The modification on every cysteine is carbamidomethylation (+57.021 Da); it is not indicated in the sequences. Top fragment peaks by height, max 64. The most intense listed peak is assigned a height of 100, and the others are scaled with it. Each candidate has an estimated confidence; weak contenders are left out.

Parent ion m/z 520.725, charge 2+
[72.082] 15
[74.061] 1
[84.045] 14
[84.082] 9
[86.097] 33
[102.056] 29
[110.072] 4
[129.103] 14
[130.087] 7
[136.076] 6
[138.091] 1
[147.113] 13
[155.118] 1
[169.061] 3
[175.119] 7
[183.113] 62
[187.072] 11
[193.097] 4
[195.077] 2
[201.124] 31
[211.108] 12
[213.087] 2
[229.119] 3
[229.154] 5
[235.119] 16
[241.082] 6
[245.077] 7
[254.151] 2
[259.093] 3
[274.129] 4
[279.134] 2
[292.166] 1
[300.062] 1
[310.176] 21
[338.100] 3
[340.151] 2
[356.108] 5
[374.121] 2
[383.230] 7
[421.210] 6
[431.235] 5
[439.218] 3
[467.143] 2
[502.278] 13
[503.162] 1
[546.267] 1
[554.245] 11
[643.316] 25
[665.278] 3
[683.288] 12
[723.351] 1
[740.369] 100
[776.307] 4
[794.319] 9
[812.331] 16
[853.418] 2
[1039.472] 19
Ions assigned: 147.113 (y1) | 310.176 (y2) | 439.218 (y3) | 554.245 (y4) | 683.288 (y5) | 812.331 (y6) | 229.119 (b2) | 129.103 (y1-18) | 130.087 (y1-17) | 292.166 (y2-18) | 421.210 (y3-18) | 665.278 (y5-18) | 794.319 (y6-18) | 211.108 (b2-18) | 340.151 (b3-18) | 102.056 (a1) | 201.124 (a2) | 356.108 (int(EED-18)) | 374.121 (int(EED)) | 503.162 (int(EEDE)) | 72.082 (imm V) | 84.045 (imm E-18) | 84.082 (imm K-17) | 136.076 (imm Y)
Best match: EVEEDEYK
Est. probability: 99%
Close rivals: nothing close
Mods: none
Elemental formula: C44H65N9O20
Intensity explained: 41%
Cleavages seen: 6 of 7
Species: Mus musculus
Neutral mass: 1039.435 Da

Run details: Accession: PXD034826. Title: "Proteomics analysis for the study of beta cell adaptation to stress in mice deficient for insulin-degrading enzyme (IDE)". Organism: Mus musculus. The sample: strain: NOD; material: pancreatic islets. The proteins had been digested by trypsin. Spectra were acquired on timsTOF. The peak lists were processed by MaxQuant, which moves fragments of known charge to their 1+ m/z.